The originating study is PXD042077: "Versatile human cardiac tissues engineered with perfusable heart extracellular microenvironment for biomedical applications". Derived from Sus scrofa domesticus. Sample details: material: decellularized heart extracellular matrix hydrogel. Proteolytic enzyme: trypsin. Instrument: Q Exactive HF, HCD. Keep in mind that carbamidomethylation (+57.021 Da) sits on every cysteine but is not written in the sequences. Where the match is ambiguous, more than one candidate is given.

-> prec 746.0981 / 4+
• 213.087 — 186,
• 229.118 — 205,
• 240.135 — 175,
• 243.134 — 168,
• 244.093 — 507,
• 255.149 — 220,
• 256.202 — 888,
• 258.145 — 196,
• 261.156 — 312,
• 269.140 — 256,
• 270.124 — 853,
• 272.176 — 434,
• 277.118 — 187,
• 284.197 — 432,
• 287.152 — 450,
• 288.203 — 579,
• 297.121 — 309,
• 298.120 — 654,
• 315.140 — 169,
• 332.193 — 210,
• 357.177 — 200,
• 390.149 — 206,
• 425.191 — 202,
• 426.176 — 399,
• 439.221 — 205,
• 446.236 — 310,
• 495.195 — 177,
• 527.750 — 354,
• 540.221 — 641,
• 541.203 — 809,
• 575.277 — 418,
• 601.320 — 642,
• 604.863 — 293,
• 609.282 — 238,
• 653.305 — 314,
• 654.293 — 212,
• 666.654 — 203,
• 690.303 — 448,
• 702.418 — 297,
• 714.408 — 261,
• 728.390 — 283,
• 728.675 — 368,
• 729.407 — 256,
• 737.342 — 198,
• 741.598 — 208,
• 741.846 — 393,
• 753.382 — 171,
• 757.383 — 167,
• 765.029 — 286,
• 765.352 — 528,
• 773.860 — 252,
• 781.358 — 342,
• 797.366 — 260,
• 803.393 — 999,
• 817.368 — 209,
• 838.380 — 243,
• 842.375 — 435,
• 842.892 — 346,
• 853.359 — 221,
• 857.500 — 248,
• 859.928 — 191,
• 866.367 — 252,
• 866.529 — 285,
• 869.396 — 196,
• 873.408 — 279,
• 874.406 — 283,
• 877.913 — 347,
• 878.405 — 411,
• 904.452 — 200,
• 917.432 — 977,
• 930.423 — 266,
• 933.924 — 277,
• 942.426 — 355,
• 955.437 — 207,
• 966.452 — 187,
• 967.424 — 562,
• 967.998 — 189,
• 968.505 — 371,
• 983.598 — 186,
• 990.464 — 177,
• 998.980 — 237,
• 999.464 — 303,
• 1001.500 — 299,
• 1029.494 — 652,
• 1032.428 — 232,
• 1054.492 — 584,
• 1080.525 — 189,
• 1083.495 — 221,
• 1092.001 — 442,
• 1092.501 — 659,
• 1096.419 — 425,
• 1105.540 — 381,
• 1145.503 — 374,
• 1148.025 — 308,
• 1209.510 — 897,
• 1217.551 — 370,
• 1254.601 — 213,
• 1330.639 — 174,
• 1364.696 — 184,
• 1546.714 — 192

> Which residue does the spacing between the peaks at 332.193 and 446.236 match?
The gap is 114.043, which matches asparagine (N), residue mass 114.043.

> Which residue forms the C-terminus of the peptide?
K, lysine.

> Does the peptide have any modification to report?
No.

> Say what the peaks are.
y_3 +GQK = 332.193; y_4 +N = 446.236; y_5 +E = 575.277; y_6 +D = 690.303; y_7 +L = 803.393; y_8 +N = 917.432; y_9 +H = 1054.492; y_9++ = 527.750; y_10 +Y = 1217.551; y_10++ = 609.282; y_11 +I = 1330.639; y_13 +TD = 1546.714; y_13++ = 773.860; y_15++ +AH = 877.913; y_16++ +E = 942.426; y_17++ +I = 998.980; y_19++ +GE = 1092.001; b_2 +QW = 315.140; y_2-NH3 = 258.145; y_13-NH3++ = 765.352; y_15-NH3++ = 869.396; y_16-NH3++ = 933.924; y_17-NH3++ = 990.464; y_19-NH3++ = 1083.495; b_2-NH3 = 298.120; b_3-H2O = 425.191; b_3-NH3 = 426.176; b_4-H2O = 540.221; b_4-NH3 = 541.203; b_5-H2O = 653.305; b_5-NH3 = 654.293; b_6-H2O = 781.358; b_7-H2O = 838.380; b_8-H2O = 967.424; b_14-H2O++ = 817.368; b_15-NH3++ = 874.406; b_16-H2O++ = 955.437; a_2 = 287.152; parent-H2O++++ = 741.598; parent-NH3++++ = 741.846; internal DL = 229.118; internal EI = 243.134; internal QD = 244.093; internal QDL = 357.177; y_19++ iso1 = 1092.501

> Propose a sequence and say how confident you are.
QWQDLQGEIEAHTDIYHNLDENGQK [high]
Likely also present: WLKDDVLYETEKLPDLEK [z=3] - y_5 = 601.320; y_6 = 714.408; b_6 = 757.383; y_11 = 1364.696